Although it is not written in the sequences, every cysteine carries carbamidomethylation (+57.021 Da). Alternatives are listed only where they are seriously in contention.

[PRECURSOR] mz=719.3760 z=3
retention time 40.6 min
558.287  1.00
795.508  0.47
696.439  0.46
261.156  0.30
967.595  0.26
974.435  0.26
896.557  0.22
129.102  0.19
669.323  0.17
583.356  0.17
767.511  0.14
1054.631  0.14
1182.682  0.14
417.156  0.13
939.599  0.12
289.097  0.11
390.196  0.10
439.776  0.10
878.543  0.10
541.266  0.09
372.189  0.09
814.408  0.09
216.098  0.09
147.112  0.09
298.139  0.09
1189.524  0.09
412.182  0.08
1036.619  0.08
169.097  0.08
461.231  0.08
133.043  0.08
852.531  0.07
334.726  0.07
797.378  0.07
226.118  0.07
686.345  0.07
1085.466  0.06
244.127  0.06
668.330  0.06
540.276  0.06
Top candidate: LERALLVTASQCQQPAENK
Conf.: 0.99
Next best: nothing close
Modifications: only the fixed ones
Chemical formula: C90H154N28O31S
Share of listed intensity explained: 98%
Protein: Adenylyl cyclase-associated protein 1 (CAP1, Q01518)
Location: 82-100
Protein's organism: Homo sapiens
Measured neutral mass: 2155.106 Da
Order not fixed by the main ion series: L1-L5
Annotated peaks:
558.287  1.00 y5
795.508  0.47 b7
696.439  0.46 b6
261.156  0.30 y2
967.595  0.26 b9
974.435  0.26 y8
896.557  0.22 b8
129.102  0.19 y1-H2O
669.323  0.17 y6-NH3
583.356  0.17 b5
767.511  0.14 a7
1054.631  0.14 b10
1182.682  0.14 b11
417.156  0.13 internal QCQ
939.599  0.12 a9
289.097  0.11 internal QC
390.196  0.10 y3
439.776  0.10 b8-H2O++
878.543  0.10 b8-H2O
541.266  0.09 y5-NH3
372.189  0.09 y3-H2O
814.408  0.09 y7
216.098  0.09 internal SQ
147.112  0.09 y1
298.139  0.09 internal PAE
1189.524  0.09 y10
412.182  0.08 internal PAEN
1036.619  0.08 b10-H2O
169.097  0.08 internal PA
461.231  0.08 y4
133.043  0.08 Imm-C(cam)
852.531  0.07 n/a
334.726  0.07 n/a
797.378  0.07 y7-NH3
226.118  0.07 internal QP
686.345  0.07 y6
1085.466  0.06 y9-NH3
244.127  0.06 y2-NH3
668.330  0.06 y6-H2O
540.276  0.06 y5-H2O

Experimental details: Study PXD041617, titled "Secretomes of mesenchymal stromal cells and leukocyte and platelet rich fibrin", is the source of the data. In terms of species, the sample is from Homo sapiens. Conditioned media (48 h supplement-free culture or L-PRF), 3 kDa ultrafiltration, BCA assay, 10 µg protein trypsin digested; 0.5 µg peptides on Ultimate 3000 nano-LC with Orbitrap Exploris 480, label-free quantitation. Experimental condition: material: L-PRF conditioned medium; extract: conditioned medium, 3 kDa ultrafiltration. Peptides were produced with trypsin as the protease. Fragmentation technique: HCD.